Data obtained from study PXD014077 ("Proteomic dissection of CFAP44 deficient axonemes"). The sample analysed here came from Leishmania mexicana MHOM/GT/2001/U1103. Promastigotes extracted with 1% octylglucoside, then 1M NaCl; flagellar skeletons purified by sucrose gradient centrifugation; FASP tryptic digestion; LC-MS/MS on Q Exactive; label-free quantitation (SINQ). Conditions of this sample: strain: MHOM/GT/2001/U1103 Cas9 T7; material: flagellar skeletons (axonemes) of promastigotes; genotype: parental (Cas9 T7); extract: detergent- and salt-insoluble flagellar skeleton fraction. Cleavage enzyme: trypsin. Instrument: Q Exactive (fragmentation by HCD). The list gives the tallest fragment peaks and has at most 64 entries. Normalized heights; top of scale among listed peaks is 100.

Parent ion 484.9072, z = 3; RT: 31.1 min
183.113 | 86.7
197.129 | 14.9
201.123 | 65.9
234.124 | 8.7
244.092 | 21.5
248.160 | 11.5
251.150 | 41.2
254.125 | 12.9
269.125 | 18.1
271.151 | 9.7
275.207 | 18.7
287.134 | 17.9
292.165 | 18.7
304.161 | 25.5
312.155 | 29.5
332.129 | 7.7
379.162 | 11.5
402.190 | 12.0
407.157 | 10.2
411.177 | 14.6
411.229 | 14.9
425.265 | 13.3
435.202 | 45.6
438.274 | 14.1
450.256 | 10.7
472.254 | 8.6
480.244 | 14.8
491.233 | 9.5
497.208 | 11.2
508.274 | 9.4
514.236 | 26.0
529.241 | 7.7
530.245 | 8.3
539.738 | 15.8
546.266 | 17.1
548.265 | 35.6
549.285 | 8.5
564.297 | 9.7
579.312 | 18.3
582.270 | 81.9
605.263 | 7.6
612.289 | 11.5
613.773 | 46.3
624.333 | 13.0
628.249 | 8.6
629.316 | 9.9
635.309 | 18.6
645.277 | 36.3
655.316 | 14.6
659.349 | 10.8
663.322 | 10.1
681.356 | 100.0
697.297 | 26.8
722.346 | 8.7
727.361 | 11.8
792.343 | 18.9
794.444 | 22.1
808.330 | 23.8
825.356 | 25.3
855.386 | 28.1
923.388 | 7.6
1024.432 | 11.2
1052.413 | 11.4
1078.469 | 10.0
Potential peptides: {"VPVDPAM(+15.99)YNTTTK": "probable, 90%"}
Mods: oxidation on M7
Theoretical neutral mass: 1451.6966 Da
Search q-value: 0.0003
Source protein: Microtubule-associated protein (LMXM_05_0380, E9AKE4)
Protein's organism: Leishmania mexicana
Residues the ladder does not order: V1-P2, V3-P5, T12-K13
Annotated peaks: b6+ (579.312), b2+ (197.129), y6+ (727.361), y2+ (248.160), y4+ (450.256), y5+ (564.297), b5+ (508.274)
Another precursor seems to contribute: EVMNRQDFMER/3 at m/z 485.56, with y2+ (304.161), y3+ (435.202), y4+ (582.270), y5+ (697.297), y6+ (825.356)